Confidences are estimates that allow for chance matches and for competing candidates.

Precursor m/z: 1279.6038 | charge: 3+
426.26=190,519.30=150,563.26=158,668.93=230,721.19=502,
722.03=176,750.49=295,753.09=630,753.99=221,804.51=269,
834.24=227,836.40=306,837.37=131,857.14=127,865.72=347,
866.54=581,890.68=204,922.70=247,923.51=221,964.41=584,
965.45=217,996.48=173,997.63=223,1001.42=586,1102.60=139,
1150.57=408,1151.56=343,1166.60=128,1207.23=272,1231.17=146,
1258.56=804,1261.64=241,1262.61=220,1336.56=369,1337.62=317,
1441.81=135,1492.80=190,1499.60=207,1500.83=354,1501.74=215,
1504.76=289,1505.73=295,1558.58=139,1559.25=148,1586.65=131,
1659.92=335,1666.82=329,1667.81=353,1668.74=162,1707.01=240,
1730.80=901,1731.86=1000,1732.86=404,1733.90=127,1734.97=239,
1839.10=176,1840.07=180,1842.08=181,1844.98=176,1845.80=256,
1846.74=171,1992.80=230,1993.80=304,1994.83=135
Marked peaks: 1001.42 is y26 3+, 964.41 is b6, 866.54 is y16 2+, 1150.57 is b7, 1336.56 is b9, 1151.56 is b7 isotope, 1659.92 is y29 2+, 1337.62 is b9 isotope, 836.40 is b5, 1993.80 is b14 isotope, 750.49 is b10 2+, 1505.73 is y14, 804.51 is y7, 1845.80 is b13, 1261.64 is y12, 1734.97 is b28 2+, 668.93 is b9 2+, 1992.80 is b14, 1262.61 is y12 isotope, 965.45 is b6 isotope, 1499.60 is b10, 426.26 is y4, 1844.98 is y17, 996.48 is y18 2+, 1846.74 is b13 isotope, 563.26 is y5, 519.30 is b2, 1558.58 is y27 2+ or a11, 837.37 is b5 isotope, 1586.65 is b11, 1166.60 is b17 2+
Proposed sequence: (tmtpro)-VDSDDQWGEYSC(cam)VFLPEPM(ox)GTAN(deam)IQLHGPPR
ID confidence: 0.50
Other candidates: (tmtpro)-VDSDDQWGEYSC(cam)VFLPEP(ox)MGTAN(deam)IQLHGPPR (0.10); (tmtpro)-VDSDDQWGEYSC(cam)VFLPEPM(ox)GTANIQLHGPPR with an M+1 precursor (0.10)

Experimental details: In terms of species, the sample is from Homo sapiens. Experimental condition: material: retina (macular punch inferior to fovea); mixed in multiplex: post-mortem interval 12 h and 18 h, 7 donors; fraction: high pH fraction 22% acetonitrile. Digestion of the proteins employed trypsin. The mass spectrometer used was Orbitrap Eclipse, with CID as the fragmentation method. Low-resolution MS/MS; allow 0.5 m/z on fragment masses.